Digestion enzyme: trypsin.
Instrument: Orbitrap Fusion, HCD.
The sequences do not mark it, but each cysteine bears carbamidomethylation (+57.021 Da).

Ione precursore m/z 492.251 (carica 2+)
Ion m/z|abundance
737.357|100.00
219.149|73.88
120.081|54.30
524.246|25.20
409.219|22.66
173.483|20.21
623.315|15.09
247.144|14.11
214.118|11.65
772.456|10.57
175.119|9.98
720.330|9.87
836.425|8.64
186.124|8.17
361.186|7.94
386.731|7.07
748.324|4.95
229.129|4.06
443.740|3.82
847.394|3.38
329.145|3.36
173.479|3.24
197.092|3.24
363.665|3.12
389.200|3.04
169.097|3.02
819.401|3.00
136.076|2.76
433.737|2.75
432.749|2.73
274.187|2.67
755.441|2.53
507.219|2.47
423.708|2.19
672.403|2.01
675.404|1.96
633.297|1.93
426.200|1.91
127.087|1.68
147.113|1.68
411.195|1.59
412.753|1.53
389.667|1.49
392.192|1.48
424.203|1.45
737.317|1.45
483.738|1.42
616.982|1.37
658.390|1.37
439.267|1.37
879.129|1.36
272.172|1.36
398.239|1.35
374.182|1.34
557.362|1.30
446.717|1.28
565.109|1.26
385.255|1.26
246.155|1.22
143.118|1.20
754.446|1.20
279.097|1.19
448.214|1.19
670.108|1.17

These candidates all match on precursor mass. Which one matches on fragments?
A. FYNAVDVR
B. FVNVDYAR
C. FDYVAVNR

Which one? B, FVNVDYAR.

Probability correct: 99%
Peaks accounted for:
175.119: y1
246.155: y2
409.219: y3
524.246: y4
623.315: y5
737.357: y6
836.425: y7
247.144: b2
361.186: b3
392.192: y3-NH3
507.219: y4-NH3
819.401: y7-NH3
720.330: b6-H2O
219.149: a2
483.738: parent-NH3++
186.124: int. VN-CO
214.118: int. VN
279.097: int. DY
329.145: int. NVD
120.081: immonium F
136.076: immonium Y